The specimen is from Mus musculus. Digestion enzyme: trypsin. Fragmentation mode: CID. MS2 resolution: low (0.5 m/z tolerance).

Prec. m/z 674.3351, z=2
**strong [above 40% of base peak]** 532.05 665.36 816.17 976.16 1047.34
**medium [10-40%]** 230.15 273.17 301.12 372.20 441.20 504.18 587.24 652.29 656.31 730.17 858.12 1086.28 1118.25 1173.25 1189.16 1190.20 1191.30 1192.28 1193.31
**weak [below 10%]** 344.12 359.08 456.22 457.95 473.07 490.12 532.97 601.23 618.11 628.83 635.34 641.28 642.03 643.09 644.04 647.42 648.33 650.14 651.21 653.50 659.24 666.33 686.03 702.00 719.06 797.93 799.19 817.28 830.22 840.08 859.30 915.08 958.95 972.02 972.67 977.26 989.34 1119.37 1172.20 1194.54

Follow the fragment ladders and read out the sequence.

For the precursor at m/z 674.3351 in charge state 2+, the neutral mass is 1346.656 Da.

y series from the C-terminal end, starting value H2O + H+ (19.018):
y 490.12: +471.10 = a gap, perhaps K(+229.16) + N
y 618.11: +127.99 = Q
y 719.06: +100.95 = T
y 816.17: +97.11 = P
y 976.16: +159.99 = C(+57.02)
y 1047.34: +71.18 = A
The last y ion falls 300.32 short of MH+, which corresponds to A with the terminal +229.16

b ions read from the N-terminal end; the starting point is a proton (1.007):
b1 301.12: +300.11 = A with the terminal +229.16
b2 372.20: +71.08 = A
b3 532.05: +159.85 = C(+57.02)
b5 730.17: +198.12 = a gap, perhaps P + T, or V + V
b6 858.12: +127.95 = Q
b7 915.08: +56.96 = G
b9 1086.28: +171.20 = a gap, perhaps G + N
b10 1173.25: +86.97 = S
Step from the last b ion to MH+ less water: 156.40 = R

Together the steps give (tmt)-AAC(cam)PTQG{171.20}SR, with each open stretch written as its mass.

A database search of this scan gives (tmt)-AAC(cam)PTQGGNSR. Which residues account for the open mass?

171.20 = GN (calculated 171.064)
The whole peptide comes to 1346.656 Da, against 1346.656 measured.

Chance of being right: 99%
Labelled peaks:
273.17 → a_1
301.12 → b_1
344.12 → a_2
359.08 → y_3-17
372.20 → b_2
473.07 → y_5-17
490.12 → y_5
504.18 → a_3
532.05 → b_3
532.97 → b_3 13C
618.11 → y_6
665.36 → precursor-18^2
719.06 → y_7
730.17 → b_5
799.19 → y_8-17
816.17 → y_8
817.28 → y_8 13C
830.22 → a_6
840.08 → b_6-18
858.12 → b_6
859.30 → b_6 13C
915.08 → b_7
976.16 → y_9
977.26 → y_9 13C
1047.34 → y_10
1086.28 → b_9
1173.25 → b_10